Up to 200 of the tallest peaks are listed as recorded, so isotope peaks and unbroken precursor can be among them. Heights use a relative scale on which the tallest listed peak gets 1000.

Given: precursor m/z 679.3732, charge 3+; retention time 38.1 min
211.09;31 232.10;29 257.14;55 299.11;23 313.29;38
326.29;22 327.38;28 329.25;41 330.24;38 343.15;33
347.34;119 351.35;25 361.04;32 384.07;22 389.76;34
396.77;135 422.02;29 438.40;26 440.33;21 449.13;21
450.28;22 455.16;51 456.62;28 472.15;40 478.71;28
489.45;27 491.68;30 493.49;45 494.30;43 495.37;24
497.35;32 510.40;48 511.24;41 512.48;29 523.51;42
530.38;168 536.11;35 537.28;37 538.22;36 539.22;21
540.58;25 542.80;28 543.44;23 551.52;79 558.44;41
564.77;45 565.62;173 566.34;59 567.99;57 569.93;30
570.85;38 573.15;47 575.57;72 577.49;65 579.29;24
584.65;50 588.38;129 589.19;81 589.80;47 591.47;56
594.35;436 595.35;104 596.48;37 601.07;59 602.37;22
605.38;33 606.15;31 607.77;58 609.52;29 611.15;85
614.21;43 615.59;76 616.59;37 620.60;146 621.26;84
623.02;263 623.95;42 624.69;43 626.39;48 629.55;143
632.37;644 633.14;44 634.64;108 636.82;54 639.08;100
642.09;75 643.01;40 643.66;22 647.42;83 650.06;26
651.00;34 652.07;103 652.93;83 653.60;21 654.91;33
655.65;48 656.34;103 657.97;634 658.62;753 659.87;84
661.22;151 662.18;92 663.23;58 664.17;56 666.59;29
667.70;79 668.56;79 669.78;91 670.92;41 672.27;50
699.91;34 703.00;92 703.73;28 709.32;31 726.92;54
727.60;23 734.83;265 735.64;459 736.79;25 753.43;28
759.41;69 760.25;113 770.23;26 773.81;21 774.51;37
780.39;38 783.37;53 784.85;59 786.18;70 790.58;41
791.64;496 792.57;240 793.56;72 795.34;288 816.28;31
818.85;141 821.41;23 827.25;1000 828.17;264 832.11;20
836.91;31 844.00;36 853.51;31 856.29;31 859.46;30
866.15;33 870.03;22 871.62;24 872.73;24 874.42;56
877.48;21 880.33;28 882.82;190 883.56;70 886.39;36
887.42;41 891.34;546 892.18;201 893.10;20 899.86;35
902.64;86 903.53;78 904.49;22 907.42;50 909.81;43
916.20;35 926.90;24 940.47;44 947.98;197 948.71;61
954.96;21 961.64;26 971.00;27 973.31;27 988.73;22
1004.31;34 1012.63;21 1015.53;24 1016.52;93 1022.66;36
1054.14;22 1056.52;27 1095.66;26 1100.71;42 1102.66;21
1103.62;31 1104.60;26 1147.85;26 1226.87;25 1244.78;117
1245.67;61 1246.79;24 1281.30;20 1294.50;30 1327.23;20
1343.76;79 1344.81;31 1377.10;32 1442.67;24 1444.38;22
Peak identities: none made
Candidate: unknown
Precursor neutral mass: 2035.098 Da

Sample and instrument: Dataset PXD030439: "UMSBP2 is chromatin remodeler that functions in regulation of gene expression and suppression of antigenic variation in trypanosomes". Organism of origin: Trypanosoma brucei. The sample: material: cell lysate; treatment: affinity pull-down with TbUMSBP2 bait; extract: high-salt eluate, SDS-PAGE gel band, tryptic digest. Cleavage enzyme: trypsin. Mass spectrometer: LTQ Orbitrap. Fragmentation method: CID. Expect fragment mass errors of up to 0.5 m/z.